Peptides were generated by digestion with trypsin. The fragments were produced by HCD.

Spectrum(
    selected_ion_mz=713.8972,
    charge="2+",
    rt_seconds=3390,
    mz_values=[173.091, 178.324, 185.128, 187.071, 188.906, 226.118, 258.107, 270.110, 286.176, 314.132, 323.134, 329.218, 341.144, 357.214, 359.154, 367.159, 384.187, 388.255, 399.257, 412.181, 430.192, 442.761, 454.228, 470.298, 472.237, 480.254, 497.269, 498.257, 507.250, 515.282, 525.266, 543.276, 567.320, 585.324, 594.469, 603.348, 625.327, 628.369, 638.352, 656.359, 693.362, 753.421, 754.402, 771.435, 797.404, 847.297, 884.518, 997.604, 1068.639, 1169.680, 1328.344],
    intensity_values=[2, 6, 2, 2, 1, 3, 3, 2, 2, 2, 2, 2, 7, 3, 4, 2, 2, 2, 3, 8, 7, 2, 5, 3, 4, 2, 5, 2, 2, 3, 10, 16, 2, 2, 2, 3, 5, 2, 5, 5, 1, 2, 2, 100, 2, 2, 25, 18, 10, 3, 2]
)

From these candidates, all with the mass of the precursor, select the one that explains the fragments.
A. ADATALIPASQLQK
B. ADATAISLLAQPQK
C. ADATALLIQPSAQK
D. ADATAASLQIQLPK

Final answer: A, ADATALIPASQLQK.

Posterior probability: 99%
Peaks accounted for:
ion	m/z
int. AT	173.091
int. AL	185.128
b2	187.071
b3	258.107
int. TAL	286.176
b4-18	341.144
int. ATAL	357.214
b4	359.154
int. PASQ	384.187
y3	388.255
int. TALI	399.257
b5-18	412.181
b5	430.192
y8(2+)	442.761
int. PASQL	497.269
a6	515.282
b6-18	525.266
b6	543.276
y5	603.348
int. PASQLQ	625.327
a7	628.369
b7-18	638.352
b7	656.359
y7-17	754.402
y7	771.435
y8	884.518
y9	997.604
y10	1068.639
y11	1169.680